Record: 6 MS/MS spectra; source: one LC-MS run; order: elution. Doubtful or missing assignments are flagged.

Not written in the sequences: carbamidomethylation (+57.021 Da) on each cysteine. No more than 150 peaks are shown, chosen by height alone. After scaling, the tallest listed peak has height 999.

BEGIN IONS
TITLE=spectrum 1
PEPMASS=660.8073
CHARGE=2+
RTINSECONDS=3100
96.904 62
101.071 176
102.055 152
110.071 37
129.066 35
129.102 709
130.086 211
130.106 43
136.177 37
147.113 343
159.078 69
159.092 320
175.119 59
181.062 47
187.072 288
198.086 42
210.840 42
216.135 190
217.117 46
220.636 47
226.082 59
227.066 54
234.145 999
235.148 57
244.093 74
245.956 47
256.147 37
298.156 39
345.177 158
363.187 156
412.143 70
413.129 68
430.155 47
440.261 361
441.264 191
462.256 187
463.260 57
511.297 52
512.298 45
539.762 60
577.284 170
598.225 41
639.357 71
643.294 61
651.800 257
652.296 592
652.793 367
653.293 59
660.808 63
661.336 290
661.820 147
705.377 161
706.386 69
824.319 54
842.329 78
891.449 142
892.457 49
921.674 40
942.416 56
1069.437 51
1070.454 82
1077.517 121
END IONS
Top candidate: unassigned

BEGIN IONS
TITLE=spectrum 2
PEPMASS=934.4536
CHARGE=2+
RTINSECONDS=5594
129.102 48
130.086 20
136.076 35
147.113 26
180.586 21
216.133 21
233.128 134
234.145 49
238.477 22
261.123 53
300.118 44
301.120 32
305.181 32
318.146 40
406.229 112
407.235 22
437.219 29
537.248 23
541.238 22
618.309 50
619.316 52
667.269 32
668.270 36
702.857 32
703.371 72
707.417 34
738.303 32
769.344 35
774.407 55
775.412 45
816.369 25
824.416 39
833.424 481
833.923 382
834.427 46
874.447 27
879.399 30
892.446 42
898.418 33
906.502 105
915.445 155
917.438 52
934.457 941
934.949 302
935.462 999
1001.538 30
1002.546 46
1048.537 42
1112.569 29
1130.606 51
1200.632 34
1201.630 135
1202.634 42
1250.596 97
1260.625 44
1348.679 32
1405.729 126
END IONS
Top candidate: SDPYGFAQQVRPDTASK at M+1 [0.65]; SDPYGFAQ[Deamidated]QVRPDTASK [0.35]
Ion assignments (top candidate):
* 129.102 = y1-18
* 130.086 = y1-17
* 136.076 = Imm-Y
* 147.113 = y1
* 216.133 = y2-18
* 234.145 = y2
* 300.118 = b3
* 305.181 = y3
* 318.146 = int. PYG
* 406.229 = y4
* 407.235 = y4 13C
* 618.309 = y6
* 619.316 = y6 13C
* 667.269 = b6
* 668.270 = b6 13C
* 702.857 = y13^2
* 738.303 = b7
* 774.407 = y7
* 775.412 = y7 13C
* 824.416 = y15-17^2
* 1001.538 = y9
* 1002.546 = y9 13C
* 1112.569 = y10-17
* 1200.632 = y11
* 1201.630 = y11 13C
* 1202.634 = y11 13C2

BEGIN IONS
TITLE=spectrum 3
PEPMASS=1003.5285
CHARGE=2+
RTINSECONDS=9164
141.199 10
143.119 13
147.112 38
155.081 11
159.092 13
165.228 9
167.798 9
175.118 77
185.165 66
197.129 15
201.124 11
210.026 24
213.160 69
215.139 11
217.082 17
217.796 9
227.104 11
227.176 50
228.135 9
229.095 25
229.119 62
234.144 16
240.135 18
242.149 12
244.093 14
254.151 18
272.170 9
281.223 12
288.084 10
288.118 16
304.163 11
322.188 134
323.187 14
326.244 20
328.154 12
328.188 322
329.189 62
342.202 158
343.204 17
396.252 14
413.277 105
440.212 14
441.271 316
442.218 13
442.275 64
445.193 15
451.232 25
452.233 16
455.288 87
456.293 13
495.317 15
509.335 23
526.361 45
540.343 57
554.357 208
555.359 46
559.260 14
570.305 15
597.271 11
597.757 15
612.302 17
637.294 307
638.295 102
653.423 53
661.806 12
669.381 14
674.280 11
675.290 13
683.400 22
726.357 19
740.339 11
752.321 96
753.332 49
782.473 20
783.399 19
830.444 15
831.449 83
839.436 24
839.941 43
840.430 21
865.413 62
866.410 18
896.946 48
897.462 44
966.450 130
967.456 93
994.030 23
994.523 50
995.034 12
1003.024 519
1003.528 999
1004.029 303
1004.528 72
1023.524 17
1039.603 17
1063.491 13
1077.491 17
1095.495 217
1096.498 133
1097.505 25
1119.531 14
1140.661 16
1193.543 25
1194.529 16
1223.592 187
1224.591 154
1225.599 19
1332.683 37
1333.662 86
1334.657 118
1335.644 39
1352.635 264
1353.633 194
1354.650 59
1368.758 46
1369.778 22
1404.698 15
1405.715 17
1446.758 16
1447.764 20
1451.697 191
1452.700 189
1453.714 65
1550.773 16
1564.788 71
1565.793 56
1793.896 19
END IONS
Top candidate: LVDLLVEKETIDGEEFR at M+1 [0.99]
Formula: C89H145N21O31 | Calculated monoisotopic mass: 2004.0415 Da | Order taken from the database: L1-V2, G13-E14
Ion assignments:
* 175.118 = y1
* 185.165 = a2
* 197.129 = int. TI-18
* 201.124 = int. DL-28
* 213.160 = b2
* 215.139 = int. TI
* 227.176 = int. LL
* 229.119 = int. DL
* 322.188 = y2
* 326.244 = int. LLV
* 328.188 = b3
* 329.189 = b3 13C
* 342.202 = int. DLL
* 343.204 = int. DLL 13C
* 413.277 = a4
* 441.271 = b4
* 442.275 = b4 13C
* 451.232 = y3
* 452.233 = y3 13C
* 455.288 = int. LLVE
* 456.293 = int. LLVE 13C
* 526.361 = a5
* 554.357 = b5
* 555.359 = b5 13C
* 612.302 = y10^2
* 637.294 = y5
* 638.295 = y5 13C
* 653.423 = b6
* 726.357 = y12^2
* 752.321 = y6
* 782.473 = b7
* 830.444 = y14-18^2
* 839.436 = y14^2
* 839.941 = y14^2 13C
* 865.413 = y7
* 866.410 = y7 13C
* 896.946 = y15^2
* 966.450 = y8
* 967.456 = y8 13C
* 994.030 = prec-18^2
* 994.523 = prec-17^2
* 1003.024 = prec^2
* 1003.528 = prec^2 13C
* 1004.029 = prec^2 13C2
* 1004.528 = prec^2 13C3
* 1039.603 = b9
* 1077.491 = y9-18
* 1095.495 = y9
* 1096.498 = y9 13C
* 1097.505 = y9 13C2
* 1140.661 = b10
* 1223.592 = y10
* 1224.591 = y10 13C
* 1225.599 = y10 13C2
* 1352.635 = y11
* 1353.633 = y11 13C
* 1368.758 = b12
* 1451.697 = y12
* 1452.700 = y12 13C
* 1453.714 = y12 13C2
* 1564.788 = y13
* 1565.793 = y13 13C

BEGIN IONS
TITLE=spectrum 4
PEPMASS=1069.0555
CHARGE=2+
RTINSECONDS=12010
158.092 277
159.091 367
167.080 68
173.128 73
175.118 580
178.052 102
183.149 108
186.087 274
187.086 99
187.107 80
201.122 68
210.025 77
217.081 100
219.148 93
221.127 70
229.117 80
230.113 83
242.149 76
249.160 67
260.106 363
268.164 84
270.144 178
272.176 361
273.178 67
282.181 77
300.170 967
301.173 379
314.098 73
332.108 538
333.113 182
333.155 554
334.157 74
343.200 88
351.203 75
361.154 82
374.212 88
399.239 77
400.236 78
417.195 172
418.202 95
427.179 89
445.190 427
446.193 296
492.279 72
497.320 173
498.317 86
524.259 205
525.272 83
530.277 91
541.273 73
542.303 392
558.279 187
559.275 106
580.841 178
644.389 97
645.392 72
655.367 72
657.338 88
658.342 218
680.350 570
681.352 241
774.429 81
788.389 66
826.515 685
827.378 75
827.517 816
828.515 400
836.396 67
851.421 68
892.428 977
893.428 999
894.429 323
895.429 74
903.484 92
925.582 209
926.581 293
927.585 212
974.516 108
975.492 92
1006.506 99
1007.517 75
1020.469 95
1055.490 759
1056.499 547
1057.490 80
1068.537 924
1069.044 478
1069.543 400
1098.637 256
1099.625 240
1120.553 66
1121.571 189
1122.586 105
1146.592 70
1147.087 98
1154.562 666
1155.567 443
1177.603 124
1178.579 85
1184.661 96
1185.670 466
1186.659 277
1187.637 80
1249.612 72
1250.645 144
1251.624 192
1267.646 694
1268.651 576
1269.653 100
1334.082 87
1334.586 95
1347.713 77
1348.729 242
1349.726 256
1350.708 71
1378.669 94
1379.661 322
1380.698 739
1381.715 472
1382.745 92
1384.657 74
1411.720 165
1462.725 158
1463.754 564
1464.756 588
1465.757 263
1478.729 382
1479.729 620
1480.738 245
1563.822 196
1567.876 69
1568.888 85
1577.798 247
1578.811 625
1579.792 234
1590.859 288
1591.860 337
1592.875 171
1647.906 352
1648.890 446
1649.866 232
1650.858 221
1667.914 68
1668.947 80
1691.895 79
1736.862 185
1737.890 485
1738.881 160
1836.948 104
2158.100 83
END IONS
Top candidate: VCTQGPILLVYPDGVWYR at M+1 [0.99]
Formula: C100H150N24O26S | Calculated monoisotopic mass: 2135.0874 Da | Order taken from the database: V1-C2, Q4-G5, P6-L8, P12-D13, G14-V15, W16-Y17
Ion assignments:
* 158.092 = y1-17
* 159.091 = Imm-W
* 175.118 = y1
* 260.106 = b2
* 268.164 = int. GPI
* 333.155 = a3
* 334.157 = a3 13C
* 361.154 = b3
* 524.259 = y3
* 680.350 = y5
* 681.352 = y5 13C
* 892.428 = y7
* 893.428 = y7 13C
* 894.429 = y7 13C2
* 895.429 = y7 13C3
* 1055.490 = y8
* 1056.499 = y8 13C
* 1154.562 = y9
* 1155.567 = y9 13C
* 1267.646 = y10
* 1268.651 = y10 13C
* 1269.653 = y10 13C2
* 1590.859 = y13
* 1591.860 = y13 13C
* 1592.875 = y13 13C2

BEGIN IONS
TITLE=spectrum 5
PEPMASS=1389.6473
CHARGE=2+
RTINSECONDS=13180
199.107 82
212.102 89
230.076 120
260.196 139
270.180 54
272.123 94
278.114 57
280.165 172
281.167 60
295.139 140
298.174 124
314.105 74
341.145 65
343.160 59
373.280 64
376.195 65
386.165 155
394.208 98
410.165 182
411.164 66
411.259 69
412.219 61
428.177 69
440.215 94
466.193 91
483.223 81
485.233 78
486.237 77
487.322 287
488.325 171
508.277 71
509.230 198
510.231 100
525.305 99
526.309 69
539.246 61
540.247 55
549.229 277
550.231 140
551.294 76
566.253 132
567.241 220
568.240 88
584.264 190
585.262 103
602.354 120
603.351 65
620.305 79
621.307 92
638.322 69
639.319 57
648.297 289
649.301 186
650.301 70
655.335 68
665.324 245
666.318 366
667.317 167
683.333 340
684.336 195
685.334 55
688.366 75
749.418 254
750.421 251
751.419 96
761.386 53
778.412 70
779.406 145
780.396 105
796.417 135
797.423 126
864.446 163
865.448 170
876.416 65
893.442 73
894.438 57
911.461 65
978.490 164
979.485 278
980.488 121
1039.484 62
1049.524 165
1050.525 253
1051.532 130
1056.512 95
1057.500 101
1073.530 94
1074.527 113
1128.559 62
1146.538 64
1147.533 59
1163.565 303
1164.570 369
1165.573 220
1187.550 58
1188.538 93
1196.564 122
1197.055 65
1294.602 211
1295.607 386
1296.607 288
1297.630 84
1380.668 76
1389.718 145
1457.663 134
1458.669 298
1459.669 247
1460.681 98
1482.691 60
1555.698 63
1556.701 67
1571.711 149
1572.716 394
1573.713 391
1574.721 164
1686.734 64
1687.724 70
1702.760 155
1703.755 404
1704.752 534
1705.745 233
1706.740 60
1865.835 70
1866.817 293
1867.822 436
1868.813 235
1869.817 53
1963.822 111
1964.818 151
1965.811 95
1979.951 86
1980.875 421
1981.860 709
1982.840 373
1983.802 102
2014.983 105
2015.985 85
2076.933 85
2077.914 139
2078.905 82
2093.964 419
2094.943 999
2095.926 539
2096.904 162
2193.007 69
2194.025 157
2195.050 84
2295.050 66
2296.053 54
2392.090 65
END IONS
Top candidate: NSRGTIAM[Oxidation]ARGNDPNSASSQFYFNR at M+1 [0.40]
Ion assignments:
* 683.333 = b7-17
* 684.336 = b7-17 13C
* 685.334 = b7-17 13C2
* 1056.512 = b10-18
* 1057.500 = b10-17
* 1074.527 = b10
* 1188.538 = y10-18
* 1457.663 = b14
* 1458.669 = b14 13C
* 1459.669 = b14 13C2
* 1460.681 = b14 13C3
* 1571.711 = b15
* 1572.716 = b15 13C
* 1573.713 = b15 13C2
* 1574.721 = b15 13C3
* 1686.734 = y15-17
* 1687.724 = y15-17 13C
* 1703.755 = y15
* 1704.752 = y15 13C
* 1705.745 = y15 13C2
* 1706.740 = y15 13C3
* 2077.914 = y18
* 2078.905 = y18 13C

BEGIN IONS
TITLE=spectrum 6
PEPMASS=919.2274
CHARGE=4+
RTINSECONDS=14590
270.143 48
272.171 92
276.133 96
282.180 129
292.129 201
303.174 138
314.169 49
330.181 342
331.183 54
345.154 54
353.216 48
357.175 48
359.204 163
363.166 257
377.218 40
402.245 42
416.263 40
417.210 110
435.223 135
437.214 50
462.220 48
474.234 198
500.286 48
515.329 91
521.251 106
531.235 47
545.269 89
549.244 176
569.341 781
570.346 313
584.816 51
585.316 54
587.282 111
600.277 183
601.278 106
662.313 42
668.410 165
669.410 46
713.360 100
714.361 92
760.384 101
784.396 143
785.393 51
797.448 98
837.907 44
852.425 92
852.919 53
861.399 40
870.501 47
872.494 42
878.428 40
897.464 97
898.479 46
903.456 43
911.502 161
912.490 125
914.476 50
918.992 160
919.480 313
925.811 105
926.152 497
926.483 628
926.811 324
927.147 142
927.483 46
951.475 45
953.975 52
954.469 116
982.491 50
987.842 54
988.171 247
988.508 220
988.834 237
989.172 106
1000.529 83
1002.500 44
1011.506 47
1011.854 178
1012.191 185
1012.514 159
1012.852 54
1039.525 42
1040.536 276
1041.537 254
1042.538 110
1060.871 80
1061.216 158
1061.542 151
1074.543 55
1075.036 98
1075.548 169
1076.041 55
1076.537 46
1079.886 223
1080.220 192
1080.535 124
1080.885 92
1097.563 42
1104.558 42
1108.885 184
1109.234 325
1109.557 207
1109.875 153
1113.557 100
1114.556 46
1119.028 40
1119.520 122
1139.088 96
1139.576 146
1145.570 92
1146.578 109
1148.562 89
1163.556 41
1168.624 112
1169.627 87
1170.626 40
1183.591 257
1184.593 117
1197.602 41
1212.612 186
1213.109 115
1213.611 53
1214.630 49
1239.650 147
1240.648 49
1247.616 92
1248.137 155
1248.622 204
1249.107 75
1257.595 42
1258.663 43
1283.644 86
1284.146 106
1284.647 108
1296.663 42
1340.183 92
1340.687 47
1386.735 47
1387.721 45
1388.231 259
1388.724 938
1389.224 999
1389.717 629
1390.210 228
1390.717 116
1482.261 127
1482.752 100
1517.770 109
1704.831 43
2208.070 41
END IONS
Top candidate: FSLSGFAWPLAAFKEITTGEMFAKDNEIPISPR at M+3 [0.99]
Formula: C171H256N40O48S | Calculated monoisotopic mass: 3669.8541 Da | Order taken from the database: F1-S4, G5-F6, P9-A11, F13-K14, E15-T18, G19-E20, D25-I28, P29-I30, P32-R33
Ion assignments:
* 272.171 = y2
* 276.133 = int. GFA
* 282.180 = int. PLA
* 292.129 = int. SGF
* 330.181 = b3-18
* 331.183 = b3-18 13C
* 353.216 = int. PLAA
* 357.175 = int. NEI
* 359.204 = y3
* 363.166 = int. SGFA
* 417.210 = b4-18
* 435.223 = b4
* 474.234 = b5-18
* 500.286 = int. PLAAF
* 569.341 = y5
* 570.346 = y5 13C
* 584.816 = y10^2
* 585.316 = y10^2 13C
* 852.425 = y15^2
* 878.428 = b8-18
* 925.811 = y25^3
* 926.152 = y25^3 13C
* 926.483 = y25^3 13C2
* 926.811 = y25^3 13C3
* 987.842 = y26^3
* 988.171 = y26^3 13C
* 988.508 = y26^3 13C2
* 988.834 = y26^3 13C3
* 1011.506 = y27^3
* 1040.536 = y9
* 1041.537 = y9 13C
* 1042.538 = y9 13C2
* 1074.543 = y19^2
* 1075.036 = y19^2 13C
* 1168.624 = y10
* 1169.627 = y10 13C
* 1170.626 = y10 13C2
* 1239.650 = y11
* 1240.648 = y11 13C
* 1247.616 = y22^2
* 1248.622 = b12
* 1386.735 = y12
* 1388.231 = y25^2
* 1388.724 = y25^2 13C
* 1389.224 = y25^2 13C2
* 1389.717 = y25^2 13C3
* 1517.770 = y13

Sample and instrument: Sample conditions: organism: cyanobacterial consortium (Candidatus Phormidium alkaliphilum with heterotrophic bacteria); material: cell pellet; treatment: 13C-bicarbonate (2% 13C); setting: stirred photobioreactor, 16:8 h light:dark. Digestion was done with trypsin. Precursors were fragmented using HCD; instrument: Q Exactive.